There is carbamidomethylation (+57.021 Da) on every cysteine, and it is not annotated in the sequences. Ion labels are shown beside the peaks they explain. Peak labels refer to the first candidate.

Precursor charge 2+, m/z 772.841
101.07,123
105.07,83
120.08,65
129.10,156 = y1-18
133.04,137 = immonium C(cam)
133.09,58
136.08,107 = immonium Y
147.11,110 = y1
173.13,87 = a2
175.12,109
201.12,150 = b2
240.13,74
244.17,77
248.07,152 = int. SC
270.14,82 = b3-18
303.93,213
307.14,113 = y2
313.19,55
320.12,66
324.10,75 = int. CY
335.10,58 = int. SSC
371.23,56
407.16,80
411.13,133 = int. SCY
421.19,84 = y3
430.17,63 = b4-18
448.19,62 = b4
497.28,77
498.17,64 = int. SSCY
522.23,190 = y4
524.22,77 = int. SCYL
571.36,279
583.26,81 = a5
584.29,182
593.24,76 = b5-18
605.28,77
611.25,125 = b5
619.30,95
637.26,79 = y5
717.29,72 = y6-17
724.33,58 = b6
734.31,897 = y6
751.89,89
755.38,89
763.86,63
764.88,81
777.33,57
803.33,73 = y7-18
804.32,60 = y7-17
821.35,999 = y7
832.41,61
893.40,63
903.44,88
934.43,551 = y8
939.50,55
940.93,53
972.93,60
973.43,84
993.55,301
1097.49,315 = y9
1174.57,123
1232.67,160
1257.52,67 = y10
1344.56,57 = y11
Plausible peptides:
1. LSSCYLSPDTNCK: firm
Mods: only the fixed ones
Elemental formula: C63H101N17O24S2
Explained intensity: 63%
Cleavages seen: 11 of 12
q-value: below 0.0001
From protein: CD109 antigen (Cd109, Q8R422)
Protein positions: 1401-1413
Species: Mus musculus
Measured neutral mass: 1543.667 Da
Residues the ladder does not order: L1-S2

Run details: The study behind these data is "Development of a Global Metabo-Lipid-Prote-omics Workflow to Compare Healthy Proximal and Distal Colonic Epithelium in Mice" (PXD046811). Sample organism: Mus musculus. Conditions of this sample: genotype: wild type; health: healthy. The proteins were cleaved with trypsin. Instrument and fragmentation method: Q Exactive HF-X, HCD.